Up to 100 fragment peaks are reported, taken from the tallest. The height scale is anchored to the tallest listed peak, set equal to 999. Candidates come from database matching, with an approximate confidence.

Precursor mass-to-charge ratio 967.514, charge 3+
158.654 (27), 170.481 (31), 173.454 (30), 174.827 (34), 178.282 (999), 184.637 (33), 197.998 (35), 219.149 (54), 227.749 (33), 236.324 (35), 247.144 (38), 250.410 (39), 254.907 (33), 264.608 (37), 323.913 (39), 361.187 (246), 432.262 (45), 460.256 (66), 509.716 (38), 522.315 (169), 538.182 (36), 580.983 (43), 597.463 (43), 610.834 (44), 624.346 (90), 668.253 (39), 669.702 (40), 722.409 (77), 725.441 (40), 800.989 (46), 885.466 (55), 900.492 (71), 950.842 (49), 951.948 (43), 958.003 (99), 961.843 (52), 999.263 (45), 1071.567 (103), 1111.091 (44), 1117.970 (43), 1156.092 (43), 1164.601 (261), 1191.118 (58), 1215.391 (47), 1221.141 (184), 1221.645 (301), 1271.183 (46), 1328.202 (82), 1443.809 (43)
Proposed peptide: VFNVLGENIDLNEPVPADAKKDPIHR (prob. 90%)
Chemical formula: C129H206N36O40
Theoretical neutral mass: 2899.5192 Da
Intensity explained: 47%
Bonds covered: 10 of 25
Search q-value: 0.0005
What each peak is: {"522.315": "y4", "624.346": "y11(2+)", "1443.809": "y13 +PV", "722.409": "y13(2+)", "900.492": "y16(2+) +LNE", "958.003": "y17(2+) +D", "1071.567": "y19(2+) +NI", "1164.601": "y21(2+) +GE", "1221.141": "y22(2+) +L", "885.466": "y24(3+) +NV", "247.144": "b2 +VF", "361.187": "b3 +N", "460.256": "b4 +V", "1156.092": "y21-17(2+)", "219.149": "a2", "432.262": "a4", "961.843": "precursor-17(3+)", "1221.645": "y22(2+)+i"}

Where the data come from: Biological source: Bacillus subtilis subsp. subtilis str. 168. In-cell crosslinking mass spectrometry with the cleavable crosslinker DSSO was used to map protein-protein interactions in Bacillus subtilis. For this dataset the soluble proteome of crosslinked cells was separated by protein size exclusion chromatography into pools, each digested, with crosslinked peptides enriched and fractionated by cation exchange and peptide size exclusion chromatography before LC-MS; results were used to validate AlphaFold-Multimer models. The proteins underwent trypsin digestion. The spectra were recorded on Orbitrap Fusion Lumos.